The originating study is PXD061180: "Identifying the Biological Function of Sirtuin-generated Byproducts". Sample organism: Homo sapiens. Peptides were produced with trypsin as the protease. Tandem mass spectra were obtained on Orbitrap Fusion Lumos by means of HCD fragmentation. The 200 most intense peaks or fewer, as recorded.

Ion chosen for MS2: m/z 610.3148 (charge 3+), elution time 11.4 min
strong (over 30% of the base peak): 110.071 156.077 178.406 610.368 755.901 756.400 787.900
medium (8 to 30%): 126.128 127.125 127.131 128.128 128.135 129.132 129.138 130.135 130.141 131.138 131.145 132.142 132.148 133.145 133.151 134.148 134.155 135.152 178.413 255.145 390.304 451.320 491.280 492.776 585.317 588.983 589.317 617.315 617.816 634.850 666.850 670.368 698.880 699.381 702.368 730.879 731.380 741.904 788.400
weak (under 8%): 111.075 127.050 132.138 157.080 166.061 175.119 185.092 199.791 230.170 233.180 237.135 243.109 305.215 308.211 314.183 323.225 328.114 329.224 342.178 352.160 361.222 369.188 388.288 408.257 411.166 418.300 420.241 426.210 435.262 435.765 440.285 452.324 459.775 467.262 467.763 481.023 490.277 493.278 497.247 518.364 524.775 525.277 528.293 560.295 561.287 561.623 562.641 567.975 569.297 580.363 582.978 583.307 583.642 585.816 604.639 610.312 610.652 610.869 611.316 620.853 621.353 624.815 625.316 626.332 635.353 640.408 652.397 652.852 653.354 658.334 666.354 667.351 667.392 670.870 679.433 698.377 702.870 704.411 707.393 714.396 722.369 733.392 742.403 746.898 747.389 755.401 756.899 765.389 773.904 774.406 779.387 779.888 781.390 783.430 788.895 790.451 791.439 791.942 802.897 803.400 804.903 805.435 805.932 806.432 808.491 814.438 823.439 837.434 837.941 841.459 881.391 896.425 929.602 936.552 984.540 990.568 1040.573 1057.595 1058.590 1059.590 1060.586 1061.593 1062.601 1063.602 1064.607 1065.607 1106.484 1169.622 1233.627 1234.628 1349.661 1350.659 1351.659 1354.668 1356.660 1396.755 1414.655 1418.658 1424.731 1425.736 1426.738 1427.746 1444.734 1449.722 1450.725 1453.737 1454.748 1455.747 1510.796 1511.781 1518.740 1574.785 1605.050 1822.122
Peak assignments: y1 = 156.077; y2 = 255.145; y3 = 369.188; y4 = 426.210; y5 = 497.247; y8 = 781.390; y9 = 896.425; b1 = 418.300; b3^2 = 361.222; b5^2 = 467.262; b6^2 = 524.775; b7^2 = 560.295; b8 = 1233.627; b8^2 = 617.315; b9^2 = 666.850; b10^2 = 702.368; b11^2 = 730.879; b12 = 1574.785; b12^2 = 787.900; b13^2 = 837.434; y2-H2O = 237.135; y3-NH3 = 352.160; b3-NH3 = 704.411; b6-CH4SO = 984.540; b8-CH4SO = 1169.622; b9-NH3^2 = 658.334; b11-CH4SO = 1396.755; b11-NH3^2 = 722.369; b12-CH4SO = 1510.796; b12-NH3^2 = 779.387; a1 = 390.304; precursor-CH4SO^3 = 588.983; precursor-NH3^3 = 604.639; precursor^3 = 610.312; int(AGN) = 243.109; int(PDD) = 328.114; int(NVAG) = 342.178; Imm-H = 110.071; whole tag = 305.215; reporter ion = 126.128; reporter ion = 127.125; reporter ion = 127.131; reporter ion = 128.128; reporter ion = 128.135; reporter ion = 129.132; reporter ion = 129.138; reporter ion = 130.135; reporter ion = 130.141; reporter ion = 131.138; reporter ion = 131.145; reporter ion = 132.138; reporter ion = 132.142; reporter ion = 132.148; reporter ion = 133.145; reporter ion = 133.151; reporter ion = 134.148; reporter ion = 134.155; reporter ion = 135.152; Imm-H M+1 = 111.075; y1 M+1 = 157.080; b5^2 M+1 = 467.763; b6^2 M+1 = 525.277; precursor-CH4SO^3 M+1 = 589.317; precursor^3 M+1 = 610.652; b8^2 M+1 = 617.816; b9^2 M+1 = 667.351; b10^2 M+1 = 702.870; b11^2 M+1 = 731.380; b12-NH3^2 M+1 = 779.888; b12^2 M+1 = 788.400; b12^2 M+2 = 788.895; b13^2 M+1 = 837.941; b8 M+1 = 1234.628
Plausible peptides:
  [TMTpro]-IM[Oxidation]RPDDANVAGNVH	0.95
  [TMTpro]-IMRP[Oxidation]DDANVAGNVH	0.05
The site of the modification is ambiguous.
Molecular formula: C70[13C]7H126N22[15N]2O25S
Error: +0.2 ppm
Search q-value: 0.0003
Source protein: Cytosolic acyl coenzyme A thioester hydrolase (ACOT7, O00154)
Location: 59-72
Specificity: one end was not made by the enzyme